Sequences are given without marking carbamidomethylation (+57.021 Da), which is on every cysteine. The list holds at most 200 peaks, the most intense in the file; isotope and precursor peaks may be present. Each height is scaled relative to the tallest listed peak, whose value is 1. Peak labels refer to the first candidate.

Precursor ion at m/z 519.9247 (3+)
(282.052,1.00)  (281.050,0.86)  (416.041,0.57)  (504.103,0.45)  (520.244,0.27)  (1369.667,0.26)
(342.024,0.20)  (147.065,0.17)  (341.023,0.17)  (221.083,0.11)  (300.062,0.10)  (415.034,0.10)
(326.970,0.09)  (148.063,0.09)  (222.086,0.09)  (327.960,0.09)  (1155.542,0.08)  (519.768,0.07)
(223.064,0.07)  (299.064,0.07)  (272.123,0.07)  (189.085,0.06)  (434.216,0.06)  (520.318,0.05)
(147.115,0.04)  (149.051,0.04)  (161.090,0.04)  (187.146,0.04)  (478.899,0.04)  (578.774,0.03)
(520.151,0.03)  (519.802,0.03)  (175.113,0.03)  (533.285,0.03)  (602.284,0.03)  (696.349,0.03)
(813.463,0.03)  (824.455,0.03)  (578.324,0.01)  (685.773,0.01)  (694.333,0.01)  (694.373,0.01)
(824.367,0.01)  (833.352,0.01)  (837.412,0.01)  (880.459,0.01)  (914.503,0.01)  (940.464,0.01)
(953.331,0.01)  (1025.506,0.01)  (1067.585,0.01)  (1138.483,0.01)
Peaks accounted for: 1369.667: y11, 1155.542: y9, 272.123: b3-H2O, 189.085: b2, 434.216: y3, 161.090: a2, 533.285: y4, 696.349: y5, 824.455: y6
Best hit: STTLESDKYVCVR
Assignment confidence: fairly confident
Modified residues: only the fixed ones; Elemental formula: C65H108N18O24S; Intensity explained: 11%; Bonds covered: 6 of 12; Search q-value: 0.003; Order not shown by the fragments: S1-T2, T3-L4, E5-D7, C11-R13

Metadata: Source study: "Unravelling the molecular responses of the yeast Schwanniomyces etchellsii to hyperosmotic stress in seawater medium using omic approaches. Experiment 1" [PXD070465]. The sample: organism: Schwanniomyces etchellsii; strain: CECT 11406; material: yeast cells. Digestion of the proteins employed trypsin. The instrument used was TripleTOF 6600+.